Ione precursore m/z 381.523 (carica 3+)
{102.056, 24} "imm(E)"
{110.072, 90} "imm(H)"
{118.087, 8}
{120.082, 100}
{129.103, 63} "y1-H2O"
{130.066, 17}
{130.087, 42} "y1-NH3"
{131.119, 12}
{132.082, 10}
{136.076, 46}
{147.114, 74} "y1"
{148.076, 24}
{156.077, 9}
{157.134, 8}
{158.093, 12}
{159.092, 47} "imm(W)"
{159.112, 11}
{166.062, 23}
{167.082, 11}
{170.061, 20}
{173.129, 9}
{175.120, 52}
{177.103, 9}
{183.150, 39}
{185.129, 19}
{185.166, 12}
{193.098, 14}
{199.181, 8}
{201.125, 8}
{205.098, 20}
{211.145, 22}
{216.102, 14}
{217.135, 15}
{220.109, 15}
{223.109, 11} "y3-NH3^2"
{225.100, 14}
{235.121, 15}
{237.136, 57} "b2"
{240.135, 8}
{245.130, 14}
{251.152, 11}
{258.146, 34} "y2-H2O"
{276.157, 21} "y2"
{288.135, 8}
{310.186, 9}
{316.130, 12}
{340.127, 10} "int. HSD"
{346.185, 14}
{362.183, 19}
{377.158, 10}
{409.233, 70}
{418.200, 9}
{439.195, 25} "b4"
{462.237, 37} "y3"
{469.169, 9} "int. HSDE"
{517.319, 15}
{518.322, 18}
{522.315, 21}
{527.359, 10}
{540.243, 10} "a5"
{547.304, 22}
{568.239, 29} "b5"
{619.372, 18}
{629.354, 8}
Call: VHSDELWEK, 99%
Explained intensity: 40%
Bond coverage: 6 of 8
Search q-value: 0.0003
Source protein: Ist2p (IST2, A0A1D8PE41)
Protein's organism: Candida albicans
Neutral mass: 1141.547 Da

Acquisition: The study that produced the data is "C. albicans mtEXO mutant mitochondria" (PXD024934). This one is from Candida albicans. Conditions of this sample: material: isolated mitochondria; extract: FASP trypsin digest. For digestion, trypsin was used. Instrument = LTQ Orbitrap Elite; fragmentation = HCD.